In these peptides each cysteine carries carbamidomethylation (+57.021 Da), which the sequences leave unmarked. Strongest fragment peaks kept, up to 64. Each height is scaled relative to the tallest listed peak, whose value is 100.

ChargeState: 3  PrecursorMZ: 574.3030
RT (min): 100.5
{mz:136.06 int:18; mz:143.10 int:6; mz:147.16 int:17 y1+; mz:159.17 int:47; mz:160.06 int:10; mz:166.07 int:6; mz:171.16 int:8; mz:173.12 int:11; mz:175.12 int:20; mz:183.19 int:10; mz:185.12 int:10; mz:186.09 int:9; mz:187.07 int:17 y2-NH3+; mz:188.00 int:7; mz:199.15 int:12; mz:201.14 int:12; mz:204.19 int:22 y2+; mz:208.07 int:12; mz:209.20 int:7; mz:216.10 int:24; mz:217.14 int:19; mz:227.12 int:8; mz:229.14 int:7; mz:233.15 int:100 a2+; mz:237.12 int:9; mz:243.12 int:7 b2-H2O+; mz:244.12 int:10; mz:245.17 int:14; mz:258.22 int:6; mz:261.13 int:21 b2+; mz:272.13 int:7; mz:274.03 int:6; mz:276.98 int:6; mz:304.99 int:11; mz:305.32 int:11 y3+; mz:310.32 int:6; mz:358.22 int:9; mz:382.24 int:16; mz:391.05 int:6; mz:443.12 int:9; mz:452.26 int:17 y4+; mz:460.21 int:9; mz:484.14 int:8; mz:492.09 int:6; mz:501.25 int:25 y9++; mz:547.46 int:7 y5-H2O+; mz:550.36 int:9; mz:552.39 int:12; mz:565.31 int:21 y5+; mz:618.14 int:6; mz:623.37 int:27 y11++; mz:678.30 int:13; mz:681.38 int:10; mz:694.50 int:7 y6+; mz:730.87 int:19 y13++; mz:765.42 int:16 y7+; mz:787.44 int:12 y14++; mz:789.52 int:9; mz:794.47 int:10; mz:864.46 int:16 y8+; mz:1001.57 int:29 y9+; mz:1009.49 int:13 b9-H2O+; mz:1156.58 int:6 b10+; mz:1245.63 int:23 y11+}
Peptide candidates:
1. FLSQPFHVAEIFTGK 0.99
Mods: none | Source protein: ATP synthase subunit beta (AB1Y20_021215, A0AB34JI36) | Position in protein: 438-452 | Observed mass: 1719.887 Da

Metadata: The analysed material came from Prymnesium parvum. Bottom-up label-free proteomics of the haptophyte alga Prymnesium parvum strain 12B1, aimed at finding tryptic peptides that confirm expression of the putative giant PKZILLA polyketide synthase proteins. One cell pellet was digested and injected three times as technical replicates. Conditions of this sample: strain: 12B1; material: lyophilized cell pellet; extract: tryptic peptides (urea/SDS lysate). Protein digestion was performed with trypsin. Precursors were fragmented using HCD; instrument: Orbitrap Fusion. Fragment masses are of low resolution, good to about 0.5 m/z.